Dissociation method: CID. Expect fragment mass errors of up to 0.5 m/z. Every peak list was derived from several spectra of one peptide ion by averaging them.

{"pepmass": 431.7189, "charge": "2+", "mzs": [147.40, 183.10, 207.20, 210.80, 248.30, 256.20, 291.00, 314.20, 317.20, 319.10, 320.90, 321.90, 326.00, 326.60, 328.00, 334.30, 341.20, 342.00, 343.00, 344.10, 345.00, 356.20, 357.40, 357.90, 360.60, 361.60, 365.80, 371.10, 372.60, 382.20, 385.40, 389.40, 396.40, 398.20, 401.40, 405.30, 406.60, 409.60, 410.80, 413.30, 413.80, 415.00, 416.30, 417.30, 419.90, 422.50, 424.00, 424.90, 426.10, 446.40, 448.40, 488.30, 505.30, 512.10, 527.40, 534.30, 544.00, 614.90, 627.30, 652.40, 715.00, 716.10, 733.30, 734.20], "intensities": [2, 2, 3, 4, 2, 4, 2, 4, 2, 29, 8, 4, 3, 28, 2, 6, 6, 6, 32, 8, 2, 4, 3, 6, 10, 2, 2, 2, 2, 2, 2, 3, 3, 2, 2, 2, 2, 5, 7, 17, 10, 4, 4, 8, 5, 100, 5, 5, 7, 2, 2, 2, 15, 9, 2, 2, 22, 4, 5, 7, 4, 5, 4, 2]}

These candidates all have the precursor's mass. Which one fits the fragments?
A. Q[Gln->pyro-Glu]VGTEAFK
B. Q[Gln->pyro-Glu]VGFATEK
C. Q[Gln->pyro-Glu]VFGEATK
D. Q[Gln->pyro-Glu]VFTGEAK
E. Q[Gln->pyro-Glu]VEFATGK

C
How many b and y ions does each candidate match? 5 for A, 7 for B, 13 for C, 7 for D and 5 for E.

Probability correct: 99%
Matched peaks:
- 319.10: y(3) +ATK
- 505.30: y(5) +GE
- 326.60: y(6)^2 +F
- 357.90: b(3) +Q[Gln->pyro-Glu]VF
- 544.00: b(5) +GE
- 716.10: b(7) +AT
- 733.30: y(7)-18
- 422.50: prec-18^2